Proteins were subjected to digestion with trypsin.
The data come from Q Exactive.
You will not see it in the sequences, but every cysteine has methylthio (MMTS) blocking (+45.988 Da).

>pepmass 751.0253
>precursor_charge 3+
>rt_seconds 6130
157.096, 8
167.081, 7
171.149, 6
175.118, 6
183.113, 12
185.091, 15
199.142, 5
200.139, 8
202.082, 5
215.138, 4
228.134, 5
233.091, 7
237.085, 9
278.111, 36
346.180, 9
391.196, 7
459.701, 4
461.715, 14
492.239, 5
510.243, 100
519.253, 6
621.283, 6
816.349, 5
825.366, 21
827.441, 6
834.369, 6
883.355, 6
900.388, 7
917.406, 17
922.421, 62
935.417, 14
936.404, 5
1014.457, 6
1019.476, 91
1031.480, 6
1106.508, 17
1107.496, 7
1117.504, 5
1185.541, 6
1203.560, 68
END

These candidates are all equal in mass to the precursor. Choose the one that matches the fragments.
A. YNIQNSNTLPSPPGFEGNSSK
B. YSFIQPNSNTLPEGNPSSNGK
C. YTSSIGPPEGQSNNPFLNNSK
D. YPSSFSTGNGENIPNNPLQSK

A.

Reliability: 0.99
Annotation: 492.239 y5 | 621.283 y6 | 825.366 y8 | 922.421 y9 | 461.715 y9^2 | 1019.476 y10 | 510.243 y10^2 | 1106.508 y11 | 1203.560 y12 | 278.111 b2 | 391.196 b3 | 519.253 b4 | 834.369 b7 | 935.417 b8 | 1185.541 y12-H2O | 917.406 b8-H2O | 1031.480 b9-NH3 | 157.096 internal PS-CO | 167.081 internal PS-H2O | 185.091 internal PS | 200.139 internal NI-CO | 202.082 internal NS | 215.138 internal TL | 228.134 internal NI